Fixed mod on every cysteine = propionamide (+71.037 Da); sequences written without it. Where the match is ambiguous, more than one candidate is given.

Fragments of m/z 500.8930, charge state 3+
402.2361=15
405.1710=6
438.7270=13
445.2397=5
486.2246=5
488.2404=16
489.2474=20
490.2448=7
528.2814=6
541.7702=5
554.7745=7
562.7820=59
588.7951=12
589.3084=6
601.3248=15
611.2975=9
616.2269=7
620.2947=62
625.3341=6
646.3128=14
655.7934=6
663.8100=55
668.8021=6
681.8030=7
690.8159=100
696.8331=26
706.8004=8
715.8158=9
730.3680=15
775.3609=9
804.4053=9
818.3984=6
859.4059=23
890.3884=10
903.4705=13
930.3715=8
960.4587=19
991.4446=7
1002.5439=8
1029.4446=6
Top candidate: CSDFTEEICRR - secure, 99%
Precursor mass error: +5.0 ppm | Cleavages seen: 5 of 10 | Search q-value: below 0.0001 | Protein match: Isocitrate dehydrogenase [NAD] subunit alpha, mitochondrial (IDH3A, P50213) | Measured neutral mass: 1499.657 Da | Residues whose order the peaks leave open: E6-R11
Ion assignments: 438.7270 [y6++], 488.2404 [y3-NH3], 489.2474 [y7++], 562.7820 [y8++], 601.3248 [y4-NH3], 620.2947 [y9++], 663.8100 [y10++], 730.3680 [y5-NH3], 859.4059 [y6-NH3], 960.4587 [y7-NH3]

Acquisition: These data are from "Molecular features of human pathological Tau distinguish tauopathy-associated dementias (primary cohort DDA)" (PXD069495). Sample organism: Homo sapiens. Sample conditions: material: cerebral cortex; clinical group: chronic traumatic encephalopathy; extract: sarkosyl-insoluble fraction. Digestion: trypsin. The spectra were recorded on timsTOF Pro.